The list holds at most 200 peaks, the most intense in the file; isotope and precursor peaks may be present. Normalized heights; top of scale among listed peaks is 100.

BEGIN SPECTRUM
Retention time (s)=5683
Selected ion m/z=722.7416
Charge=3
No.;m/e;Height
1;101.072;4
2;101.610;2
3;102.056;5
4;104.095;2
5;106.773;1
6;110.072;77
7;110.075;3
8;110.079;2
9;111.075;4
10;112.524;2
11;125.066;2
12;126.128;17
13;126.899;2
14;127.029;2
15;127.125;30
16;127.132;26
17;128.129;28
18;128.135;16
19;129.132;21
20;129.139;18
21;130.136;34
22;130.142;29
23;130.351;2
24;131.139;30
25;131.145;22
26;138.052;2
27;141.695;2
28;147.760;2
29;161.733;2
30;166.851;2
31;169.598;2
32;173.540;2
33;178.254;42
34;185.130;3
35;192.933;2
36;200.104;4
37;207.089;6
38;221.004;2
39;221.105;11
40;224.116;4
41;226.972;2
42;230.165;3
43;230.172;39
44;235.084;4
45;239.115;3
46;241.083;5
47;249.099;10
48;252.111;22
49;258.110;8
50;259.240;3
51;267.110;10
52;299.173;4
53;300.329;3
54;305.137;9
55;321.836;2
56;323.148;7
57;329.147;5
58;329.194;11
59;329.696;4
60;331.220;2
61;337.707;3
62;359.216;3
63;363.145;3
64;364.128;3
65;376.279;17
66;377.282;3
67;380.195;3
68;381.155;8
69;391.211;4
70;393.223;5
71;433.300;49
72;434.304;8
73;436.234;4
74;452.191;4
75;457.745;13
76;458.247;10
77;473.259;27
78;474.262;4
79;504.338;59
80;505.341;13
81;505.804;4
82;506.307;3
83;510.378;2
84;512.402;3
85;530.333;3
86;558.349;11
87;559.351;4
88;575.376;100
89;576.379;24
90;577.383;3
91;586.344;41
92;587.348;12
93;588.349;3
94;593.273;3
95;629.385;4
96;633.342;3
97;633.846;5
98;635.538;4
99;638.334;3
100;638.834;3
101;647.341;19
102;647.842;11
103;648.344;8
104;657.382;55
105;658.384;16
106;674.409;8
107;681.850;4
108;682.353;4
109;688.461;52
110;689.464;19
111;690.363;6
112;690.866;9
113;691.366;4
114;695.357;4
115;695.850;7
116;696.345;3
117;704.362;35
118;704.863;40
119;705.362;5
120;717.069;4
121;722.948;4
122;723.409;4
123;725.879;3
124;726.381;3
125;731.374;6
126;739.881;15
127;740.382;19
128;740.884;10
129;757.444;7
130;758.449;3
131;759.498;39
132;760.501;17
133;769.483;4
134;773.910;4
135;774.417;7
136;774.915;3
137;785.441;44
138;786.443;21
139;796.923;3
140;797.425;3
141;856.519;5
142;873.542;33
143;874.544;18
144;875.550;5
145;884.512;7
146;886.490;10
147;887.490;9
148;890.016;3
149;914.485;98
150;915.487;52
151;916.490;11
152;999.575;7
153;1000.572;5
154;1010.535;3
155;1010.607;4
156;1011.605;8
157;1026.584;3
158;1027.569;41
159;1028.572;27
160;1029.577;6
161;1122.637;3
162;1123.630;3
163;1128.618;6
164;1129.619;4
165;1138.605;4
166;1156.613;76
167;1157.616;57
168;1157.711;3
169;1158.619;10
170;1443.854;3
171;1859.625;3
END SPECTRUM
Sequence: [TMT6plex]-ENLAQEIEHNALAAGK[TMT6plex]
Conf.: 0.99
Close rivals: none close
PTMs: a TMT 6/10/11-plex tag on the N-terminus and a TMT 6/10/11-plex tag on K16; Elemental formula: C88[13C]8H158N24[15N]2O30; Monoisotopic mass: 2165.1846 Da; Error: +8.5 ppm; Matched intensity: 86%; Cleavages seen: 15 of 15; Protein match: AMMECR1 domain protein (Dhaf_2680, B8FW94); Residues: 311-326; Protein's organism: Desulfitobacterium hafniense; Observed mass: 2165.203 Da
Fragment matches: 101.072 imm Q, 102.056 imm E, 110.072 imm H, 111.075 imm H 13C, 126.128 reporter ion, 127.125 reporter ion, 127.132 reporter ion, 128.129 reporter ion, 128.135 reporter ion, 129.132 reporter ion, 129.139 reporter ion, 130.136 reporter ion, 130.142 reporter ion, 131.139 reporter ion, 131.145 reporter ion, 185.130 LA internal, 200.104 AQ internal, 224.116 HN-CO internal, 230.172 tag ion, 239.115 EH-CO internal, 249.099 EH-H2O internal, 252.111 HN internal, 258.110 QE internal, 267.110 EH internal, 299.173 NLA internal, 323.148 HNA internal, 329.147 AQE internal, 331.220 a1+, 359.216 b1+, 363.145 EHN-H2O internal, 376.279 y1+, 377.282 y1+ 13C, 380.195 IEH internal, 381.155 EHN internal, 433.300 y2+, 434.304 y2+ 13C, 436.234 HNAL internal, 452.191 EHNA internal, 473.259 b2+, 474.262 b2+ 13C, 504.338 y3+, 505.341 y3+ 13C, 505.804 y8++, 506.307 y8++ 13C, 558.349 a3+, 559.351 a3+ 13C, 575.376 y4+, 576.379 y4+ 13C, 577.383 y4+ 13C2, 586.344 b3+, 587.348 b3+ 13C, 588.349 b3+ 13C2, 629.385 a4+, 638.334 b9-H2O++, 638.834 b9-H2O++ 13C, 647.341 b9++, 647.842 b9++ 13C, 648.344 b9++ 13C2, 657.382 b4+, 658.384 b4+ 13C, 688.461 y5+, 689.464 y5+ 13C, 695.357 b10-H2O++, 695.850 b10-NH3++, 696.345 b10-NH3++ 13C, 704.362 b10++, 704.863 b10++ 13C, 705.362 b10++ 13C2, 717.069 precursor-NH3+++, 731.374 b11-NH3++, 739.881 b11++, 740.382 b11++ 13C, 740.884 b11++ 13C2, 757.444 a5+, 758.449 a5+ 13C, 759.498 y6+, 760.501 y6+ 13C, 785.441 b5+, 786.443 b5+ 13C, 856.519 y7-NH3+, 873.542 y7+, 874.544 y7+ 13C, 875.550 y7+ 13C2, 886.490 a6+, 887.490 a6+ 13C, 914.485 b6+, 915.487 b6+ 13C, 916.490 b6+ 13C2, 999.575 a7+, 1000.572 a7+ 13C, 1010.535 b7-NH3+, 1010.607 y8+, 1027.569 b7+, 1028.572 b7+ 13C, 1029.577 b7+ 13C2, 1128.618 a8+, 1129.619 a8+ 13C, 1138.605 b8-H2O+, 1156.613 b8+, 1157.616 b8+ 13C, 1158.619 b8+ 13C2

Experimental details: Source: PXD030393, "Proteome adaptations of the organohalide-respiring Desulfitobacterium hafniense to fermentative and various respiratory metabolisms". The sample was obtained from Desulfitobacterium hafniense DCB-2. Sample conditions: strain: DCB-2; material: cells; extract: OFF-Gel peptide fraction; fraction: 03. Proteolysis was carried out with trypsin. Data were collected with HCD fragmentation on Orbitrap Fusion Lumos.